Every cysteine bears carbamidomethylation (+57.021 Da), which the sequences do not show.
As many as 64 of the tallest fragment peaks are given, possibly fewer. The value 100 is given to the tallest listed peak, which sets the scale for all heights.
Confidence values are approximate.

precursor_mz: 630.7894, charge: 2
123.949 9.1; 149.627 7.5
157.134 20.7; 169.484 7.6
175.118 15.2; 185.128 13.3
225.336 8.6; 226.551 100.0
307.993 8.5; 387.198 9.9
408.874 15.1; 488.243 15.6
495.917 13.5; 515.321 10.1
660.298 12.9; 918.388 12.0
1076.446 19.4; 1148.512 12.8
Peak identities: 175.118 y(1), 387.198 y(3), 488.243 y(4), 660.298 y(6), 918.388 y(8), 1076.446 y(10), 185.128 b(2), 157.134 a(2)
First choice: LAGTEEGDTPDR, confident, 99%
Modified residues: none
Theoretical neutral mass: 1259.5630 Da
Error: +1.0 ppm
Matched intensity: 38%
Bonds covered: 6 of 11
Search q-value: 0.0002
Precursor neutral mass: 1259.564 Da

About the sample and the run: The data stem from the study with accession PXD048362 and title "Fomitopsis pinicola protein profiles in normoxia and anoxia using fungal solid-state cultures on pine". The sample analysed here came from Fomitopsis pinicola. Proteins were subjected to digestion with trypsin. Data were collected on Orbitrap Exploris 480.